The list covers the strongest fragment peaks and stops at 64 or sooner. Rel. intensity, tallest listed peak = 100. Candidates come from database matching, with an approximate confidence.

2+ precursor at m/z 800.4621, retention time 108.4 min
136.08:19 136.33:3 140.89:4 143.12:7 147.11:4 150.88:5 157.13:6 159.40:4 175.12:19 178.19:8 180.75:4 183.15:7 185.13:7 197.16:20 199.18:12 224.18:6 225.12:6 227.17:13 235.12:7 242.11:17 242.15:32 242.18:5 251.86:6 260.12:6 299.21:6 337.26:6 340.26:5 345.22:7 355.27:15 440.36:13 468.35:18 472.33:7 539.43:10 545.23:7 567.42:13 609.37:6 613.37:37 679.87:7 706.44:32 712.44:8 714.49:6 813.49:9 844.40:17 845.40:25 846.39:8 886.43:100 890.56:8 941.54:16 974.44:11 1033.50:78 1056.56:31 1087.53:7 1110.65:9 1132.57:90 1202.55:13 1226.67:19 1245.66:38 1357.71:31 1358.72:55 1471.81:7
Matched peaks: {"y1": 175.12, "int. LL-CO": 199.18, "b2-H2O": 224.18, "int. LL": 227.17, "int. PH": 235.12, "b2": 242.18, "b3-H2O": 337.26, "int. LLI": 340.26, "b3": 355.27, "a4": 440.36, "b4": 468.35, "a5": 539.43, "b5": 567.42, "y11++": 679.87, "b6": 714.49, "y7": 886.43, "y8": 1033.50, "y9": 1132.57, "y10": 1245.66, "y11": 1358.72, "y12": 1471.81}
Best candidate: KLLIVFPHFC(cam)LGR 99%
Monoisotopic mass: 1598.9119 Da; Backbone bonds with an ion: 7 of 12; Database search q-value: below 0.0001; Protein: Retinal-specific phospholipid-transporting ATPase ABCA4 (ABCA4, P78363); Residues: 1831-1843; Observed mass: 1598.910 Da; Residues the ladder does not order: P7-G12
Likely co-fragmented peptide: IQMGIDQTVPLLDR/2 at m/z 799.93, with b2 242.15, y5 613.37, y8 941.54, y9 1056.56, y11 1226.67, y12 1357.71

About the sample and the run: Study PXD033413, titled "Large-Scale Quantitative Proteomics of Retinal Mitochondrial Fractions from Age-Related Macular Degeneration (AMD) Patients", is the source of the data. The material is from Homo sapiens. Sample conditions: material: retinal pigment epithelium, organelle-enriched fraction; clinical group: early AMD (Minnesota Grading System stage 2). The protease used was trypsin. Instrument of acquisition: Orbitrap Fusion Lumos.